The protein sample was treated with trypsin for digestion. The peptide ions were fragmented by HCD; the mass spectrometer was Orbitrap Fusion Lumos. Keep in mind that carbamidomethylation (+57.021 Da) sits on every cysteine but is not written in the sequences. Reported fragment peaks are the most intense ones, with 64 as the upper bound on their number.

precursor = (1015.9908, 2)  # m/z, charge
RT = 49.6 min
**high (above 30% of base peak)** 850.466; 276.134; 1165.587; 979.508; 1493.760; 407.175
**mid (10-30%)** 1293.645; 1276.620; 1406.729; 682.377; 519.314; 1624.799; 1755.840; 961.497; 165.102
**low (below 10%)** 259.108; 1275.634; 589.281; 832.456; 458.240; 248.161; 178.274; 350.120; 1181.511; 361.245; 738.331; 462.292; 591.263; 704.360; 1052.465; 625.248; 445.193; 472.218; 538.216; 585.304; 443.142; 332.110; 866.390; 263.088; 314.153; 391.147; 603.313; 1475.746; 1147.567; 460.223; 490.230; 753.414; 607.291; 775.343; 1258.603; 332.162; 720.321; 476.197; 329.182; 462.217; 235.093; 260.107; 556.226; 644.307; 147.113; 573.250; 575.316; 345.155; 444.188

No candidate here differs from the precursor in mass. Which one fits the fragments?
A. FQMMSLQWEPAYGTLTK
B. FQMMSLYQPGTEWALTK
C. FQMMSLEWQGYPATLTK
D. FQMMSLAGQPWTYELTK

Option A.

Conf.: 99%
Peak identities: 147.113 = y1; 248.161 = y2; 361.245 = y3; 462.292 = y4; 519.314 = y5; 682.377 = y6; 753.414 = y7; 850.466 = y8; 979.508 = y9; 1165.587 = y10; 1293.645 = y11; 1406.729 = y12; 1493.760 = y13; 1624.799 = y14; 1755.840 = y15; 276.134 = b2; 407.175 = b3; 538.216 = b4; 625.248 = b5; 738.331 = b6; 866.390 = b7; 1052.465 = b8; 1181.511 = b9; 832.456 = y8-H2O; 961.497 = y9-H2O; 1147.567 = y10-H2O; 1275.634 = y11-H2O; 1276.620 = y11-NH3; 1475.746 = y13-H2O; 259.108 = b2-NH3; 720.321 = b6-H2O; 235.093 = int(MM-CO); 260.107 = int(QM); 263.088 = int(MM); 314.153 = int(MSL-H2O); 329.182 = int(SLQ); 332.110 = int(MMS-H2O); 332.162 = int(MSL); 350.120 = int(MMS); 391.147 = int(QMM); 444.188 = int(QWE); 460.223 = int(MSLQ); 490.230 = int(PAYGT); 603.313 = int(PAYGTL)